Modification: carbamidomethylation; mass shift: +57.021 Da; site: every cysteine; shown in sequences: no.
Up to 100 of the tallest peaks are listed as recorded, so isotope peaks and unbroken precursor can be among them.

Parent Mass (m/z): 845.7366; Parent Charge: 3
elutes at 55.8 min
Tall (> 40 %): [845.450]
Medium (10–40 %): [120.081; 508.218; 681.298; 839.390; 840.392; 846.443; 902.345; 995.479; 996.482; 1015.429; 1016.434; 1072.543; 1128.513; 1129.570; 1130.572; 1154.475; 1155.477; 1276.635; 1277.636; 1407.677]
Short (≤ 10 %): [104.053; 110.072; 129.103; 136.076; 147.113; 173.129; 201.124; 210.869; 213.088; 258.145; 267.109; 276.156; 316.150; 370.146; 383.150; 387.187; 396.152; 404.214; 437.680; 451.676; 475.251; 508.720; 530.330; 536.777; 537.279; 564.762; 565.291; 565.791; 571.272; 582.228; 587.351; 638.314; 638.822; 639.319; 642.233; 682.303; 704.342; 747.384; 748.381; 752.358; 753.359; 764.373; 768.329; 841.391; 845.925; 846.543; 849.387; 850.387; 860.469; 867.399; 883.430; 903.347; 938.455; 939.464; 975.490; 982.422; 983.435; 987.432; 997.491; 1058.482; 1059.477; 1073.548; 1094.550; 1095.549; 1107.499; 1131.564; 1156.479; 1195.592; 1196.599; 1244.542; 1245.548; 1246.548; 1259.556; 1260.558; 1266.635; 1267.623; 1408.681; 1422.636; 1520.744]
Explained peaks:
- y1 +K, 147.113
- y5, 530.330
- y6 +G, 587.351
- y7 +C, 747.384
- y8 +I, 860.469
- y9 +D, 975.490
- y10 +P, 1072.543
- y10 2+, 536.777
- y11 +G, 1129.570
- y11 2+, 565.291
- y12 +F, 1276.635
- y12 2+, 638.822
- y13 +M, 1407.677
- y13 2+, 704.342
- b3 +NMH, 383.150
- b6 +GDS, 642.233
- b7 2+ +P, 370.146
- b8 +Y, 902.345
- b8 2+, 451.676
- b9 +L, 1015.429
- b9 2+, 508.218
- b10 +I, 1128.513
- b10 2+, 564.762
- b11 +M, 1259.556
- y1-H2O, 129.103
- a9, 987.432
- internal PD, 213.088
- imm M, 104.053
- imm H, 110.072
- imm F, 120.081
- imm Y, 136.076
- b9 2+ 13C, 508.720
- y10 2+ 13C, 537.279
- y11 2+ 13C, 565.791
- y12 2+ 13C, 639.319
- y7 13C, 748.381
- b8 13C, 903.347
- b9 13C, 1016.434
- y10 13C, 1073.548
- y11 13C, 1130.572
- b11 13C, 1260.558
- y12 13C, 1277.636
- y13 13C, 1408.681
Call: NMHGDSPYLIMFGPDICGPGTKK (99%)
Modifications: only the fixed ones; Molecular formula: C111H171N29O33S3; Calculated mass: 2534.1756 Da; Explained intensity: 45%; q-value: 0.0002; Source protein: Calreticulin (LOC116307343, A0A6P8J0L6); Position in protein: 120-142; Measured neutral mass: 2534.188 Da

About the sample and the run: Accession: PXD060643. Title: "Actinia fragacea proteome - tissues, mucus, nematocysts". Taxonomy: Actinia fragacea. Conditions of this sample: extract: SDT buffer protein extract, trypsin digest. Protease: trypsin. The mass spectrometer used was Q Exactive HF, with HCD as the fragmentation method.